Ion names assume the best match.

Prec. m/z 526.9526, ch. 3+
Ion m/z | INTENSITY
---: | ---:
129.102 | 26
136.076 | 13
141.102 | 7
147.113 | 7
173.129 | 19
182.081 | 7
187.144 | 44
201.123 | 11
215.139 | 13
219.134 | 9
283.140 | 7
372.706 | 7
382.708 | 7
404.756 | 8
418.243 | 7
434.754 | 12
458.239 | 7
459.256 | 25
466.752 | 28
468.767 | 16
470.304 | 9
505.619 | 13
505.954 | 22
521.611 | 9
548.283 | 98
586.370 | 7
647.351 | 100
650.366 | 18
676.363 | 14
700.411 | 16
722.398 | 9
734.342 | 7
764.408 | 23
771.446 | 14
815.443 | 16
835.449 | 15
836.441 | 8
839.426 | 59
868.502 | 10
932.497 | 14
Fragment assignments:
* 147.11 = y1 +K
* 650.37 = y5
* 764.41 = y6 +N
* 382.71 = y6²⁺
* 835.45 = y7 +A
* 932.50 = y8 +P
* 466.75 = y8²⁺
* 548.28 = b4
* 647.35 = b5 +V
* 372.71 = b6²⁺ +P
* 815.44 = b7 +A
* 129.10 = y1-H2O
* 586.37 = y5-CH4SO
* 700.41 = y6-CH4SO
* 771.45 = y7-CH4SO
* 868.50 = y8-CH4SO
* 434.75 = y8-CH4SO²⁺
* 458.24 = y8-NH3²⁺
* 505.62 = precursor-CH4SO³⁺
* 283.14 = internal-PAN
* 136.08 = immonium Y
* 505.95 = precursor-CH4SO³⁺ 13C
Likeliest peptide: RLYDVPANSM[+15.9949]RLK
Posterior probability: 0.99
PTMs: oxidation on M10 | Chemical formula: C68H115N21O20S | Mass error: +0.7 ppm | Organism: Homo sapiens | Observed mass: 1577.836 Da

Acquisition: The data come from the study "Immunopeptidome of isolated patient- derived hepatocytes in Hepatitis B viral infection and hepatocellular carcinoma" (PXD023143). Species: Homo sapiens. Experimental condition: extract: HLA-I bound peptides (immunoprecipitation). The workflow contained no protease digestion step. Instrument = Orbitrap Fusion Lumos; fragmentation = HCD.